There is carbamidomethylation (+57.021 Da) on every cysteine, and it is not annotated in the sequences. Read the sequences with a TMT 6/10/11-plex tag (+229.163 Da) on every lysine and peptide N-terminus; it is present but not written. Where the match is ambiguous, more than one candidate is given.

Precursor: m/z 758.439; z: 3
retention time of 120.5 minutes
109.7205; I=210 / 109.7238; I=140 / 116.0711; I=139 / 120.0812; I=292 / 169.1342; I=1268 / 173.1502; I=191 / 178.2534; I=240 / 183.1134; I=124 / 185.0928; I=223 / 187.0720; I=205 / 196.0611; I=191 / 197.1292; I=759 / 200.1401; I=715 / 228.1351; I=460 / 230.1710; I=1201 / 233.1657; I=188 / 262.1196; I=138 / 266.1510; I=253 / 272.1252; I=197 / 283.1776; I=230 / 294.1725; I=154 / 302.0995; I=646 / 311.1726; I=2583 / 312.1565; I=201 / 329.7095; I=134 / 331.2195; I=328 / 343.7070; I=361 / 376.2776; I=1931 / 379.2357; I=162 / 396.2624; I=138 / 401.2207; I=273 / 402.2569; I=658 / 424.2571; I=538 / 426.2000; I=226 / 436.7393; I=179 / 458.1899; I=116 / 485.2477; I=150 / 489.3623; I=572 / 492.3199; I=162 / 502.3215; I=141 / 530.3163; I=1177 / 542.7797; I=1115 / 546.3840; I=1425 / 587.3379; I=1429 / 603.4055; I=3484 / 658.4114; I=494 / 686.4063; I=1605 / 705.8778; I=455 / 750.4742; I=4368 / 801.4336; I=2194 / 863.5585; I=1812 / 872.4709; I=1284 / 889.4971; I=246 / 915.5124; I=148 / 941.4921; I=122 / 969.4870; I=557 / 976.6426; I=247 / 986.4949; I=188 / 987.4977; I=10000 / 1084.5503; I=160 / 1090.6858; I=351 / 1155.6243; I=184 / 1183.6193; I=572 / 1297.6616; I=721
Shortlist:
* TAQGVDADPVNIIFGGLK (near certain, 99%)
Mods: only the fixed ones; Formula: C97[13C]8H171N23[15N]2O30; Calculated mass: 2272.2833 Da; Matched intensity: 88%; Cleavages seen: 17 of 17; Species: Desulfitobacterium hafniense; Measured neutral mass: 2272.295 Da; Residues whose order the peaks leave open: none
Assignments:
- b8, 987.4977
- y5, 750.4742
- y4, 603.4055
- internal-PVN, 311.1726
- b6, 801.4336
- y1, 376.2776
- y6, 863.5585
- b5, 686.4063
- b4, 587.3379
- y3, 546.3840
- b7, 872.4709
- internal-PV-CO, 169.1342
- intact tag, 230.1710
- b3, 530.3163
- internal-PV, 197.1292
- b11, 1297.6616
- internal-NI-CO, 200.1401
- b2, 402.2569
- internal-DAD, 302.0995
- y2, 489.3623
- b10, 1183.6193
- b8-H2O, 969.4870
- internal-PVNI, 424.2571
- a5, 658.4114
- internal-NI, 228.1351
- y8, 1090.6858
- b1, 331.2195
- Imm-F, 120.0812
- y7, 976.6426
- internal-DPVN, 426.2000
- internal-DA, 187.0720
- internal-DPV, 312.1565
- internal-GVD, 272.1252
- a10, 1155.6243
- b9, 1084.5503
- a3, 502.3215
- internal-FGG, 262.1196

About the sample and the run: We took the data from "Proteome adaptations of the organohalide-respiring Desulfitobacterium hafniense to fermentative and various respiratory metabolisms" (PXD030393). The specimen is from Desulfitobacterium hafniense DCB-2. Digested with trypsin. The measurements used Orbitrap Fusion Lumos as the mass spectrometer and HCD for fragmentation.